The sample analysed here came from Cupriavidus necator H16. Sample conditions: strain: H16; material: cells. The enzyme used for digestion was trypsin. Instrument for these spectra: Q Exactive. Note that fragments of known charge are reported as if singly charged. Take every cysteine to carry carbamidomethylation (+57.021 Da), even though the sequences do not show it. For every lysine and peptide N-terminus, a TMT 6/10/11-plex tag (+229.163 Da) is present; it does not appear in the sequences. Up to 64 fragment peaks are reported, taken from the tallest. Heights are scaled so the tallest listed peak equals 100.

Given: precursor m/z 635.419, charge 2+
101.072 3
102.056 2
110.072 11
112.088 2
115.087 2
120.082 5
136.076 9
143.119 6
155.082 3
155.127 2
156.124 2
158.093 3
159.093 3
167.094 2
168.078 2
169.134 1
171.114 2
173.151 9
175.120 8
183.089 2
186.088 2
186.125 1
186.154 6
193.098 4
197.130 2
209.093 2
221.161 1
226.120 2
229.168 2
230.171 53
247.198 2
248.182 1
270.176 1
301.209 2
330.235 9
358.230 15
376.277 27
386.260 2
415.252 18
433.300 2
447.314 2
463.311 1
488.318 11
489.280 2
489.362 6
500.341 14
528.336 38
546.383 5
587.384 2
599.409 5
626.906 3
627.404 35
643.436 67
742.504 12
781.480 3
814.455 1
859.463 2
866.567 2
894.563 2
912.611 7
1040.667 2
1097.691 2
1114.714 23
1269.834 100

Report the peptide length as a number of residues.
It has 8 residues.

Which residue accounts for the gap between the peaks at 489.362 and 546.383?
The residue mass of glycine (G) is 57.021, which matches the gap of 57.021.

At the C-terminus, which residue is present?
K (lysine).

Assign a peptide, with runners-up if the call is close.
  QGIVPGIK: 99%

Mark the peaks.
m/z 376.28: y1 +K
m/z 489.36: y2 +I
m/z 546.38: y3 +G
m/z 643.44: y4 +P
m/z 742.50: y5 +V
m/z 912.61: y7 +GI
m/z 358.23: b1 +Q
m/z 415.25: b2 +G
m/z 528.34: b3 +I
m/z 627.40: b4 +V
m/z 781.48: b6 +PG
m/z 894.56: b7 +I
m/z 330.24: a1
m/z 500.34: a3
m/z 599.41: a4
m/z 866.57: a7
m/z 626.91: p-NH3++
m/z 1269.83: p
m/z 143.12: internal-GI-CO
m/z 155.08: internal-PG
m/z 169.13: internal-VP-CO
m/z 171.11: internal-GI
m/z 197.13: internal-VP
m/z 101.07: Q immonium
m/z 230.17: intact tag

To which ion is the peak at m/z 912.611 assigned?
Assignment for m/z 912.611: y7, i.e. the last 7 residues (GIVPGIK), charge 1+.